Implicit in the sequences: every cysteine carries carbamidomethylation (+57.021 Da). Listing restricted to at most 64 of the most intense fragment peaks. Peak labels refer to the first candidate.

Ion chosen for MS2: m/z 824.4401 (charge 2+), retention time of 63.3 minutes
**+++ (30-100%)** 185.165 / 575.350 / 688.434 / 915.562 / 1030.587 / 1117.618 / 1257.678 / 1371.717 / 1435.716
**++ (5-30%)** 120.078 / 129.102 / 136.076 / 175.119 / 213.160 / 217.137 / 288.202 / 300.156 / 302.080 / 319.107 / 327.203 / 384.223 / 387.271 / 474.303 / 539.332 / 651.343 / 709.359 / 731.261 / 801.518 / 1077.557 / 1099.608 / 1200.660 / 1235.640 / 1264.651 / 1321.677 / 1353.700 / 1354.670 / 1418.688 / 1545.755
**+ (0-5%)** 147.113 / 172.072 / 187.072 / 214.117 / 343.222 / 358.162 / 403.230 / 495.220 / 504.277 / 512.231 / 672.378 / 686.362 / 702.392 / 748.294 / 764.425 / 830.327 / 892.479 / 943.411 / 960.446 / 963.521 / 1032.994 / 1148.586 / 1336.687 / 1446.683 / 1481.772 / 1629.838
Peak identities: internal NG = 172.072 | y(1) = 175.119 | a(2) = 185.165 | b(2) = 213.160 | internal VN = 214.117 | y(2) = 288.202 | internal NGM(+15.99) = 319.107 | b(3) = 327.203 | b(4) = 384.223 | y(3) = 387.271 | y(4) = 474.303 | y(5) = 575.350 | y(6) = 688.434 | y(13)-18^2 = 709.359 | y(7) = 801.518 | b(8)-17 = 830.327 | y(8) = 915.562 | b(9)-17 = 943.411 | b(9) = 960.446 | y(9) = 1030.587 | y(10)-18 = 1099.608 | y(10) = 1117.618 | y(11)-64 = 1200.660 | y(12)-64 = 1257.678 | y(11) = 1264.651 | y(12) = 1321.677 | y(13)-64 = 1371.717 | y(13)-17 = 1418.688 | y(13) = 1435.716
Candidate: IVNGM(+15.99)SDNLLTSVIR
Confidence: 0.99
Other possibilities: nothing close
Modifications: oxidation on M5
Elemental formula: C69H122N20O24S
Explained intensity: 79%
Bond coverage: 13 of 14
From protein: Flavoprotein domain-containing protein (SMACR_07817, A0A8S8ZSH6)
Taxon: Sordaria macrospora

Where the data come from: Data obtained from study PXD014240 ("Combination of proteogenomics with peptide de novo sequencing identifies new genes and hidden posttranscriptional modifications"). Sample organism: Sordaria macrospora. Sample conditions: strain: R19027 (wild type); genotype: wild type; genome: PRJNA391581; material: mycelium; time: 7 days; medium: BMM liquid medium; method: trypsin digestion, pH 8. The digest was prepared with trypsin.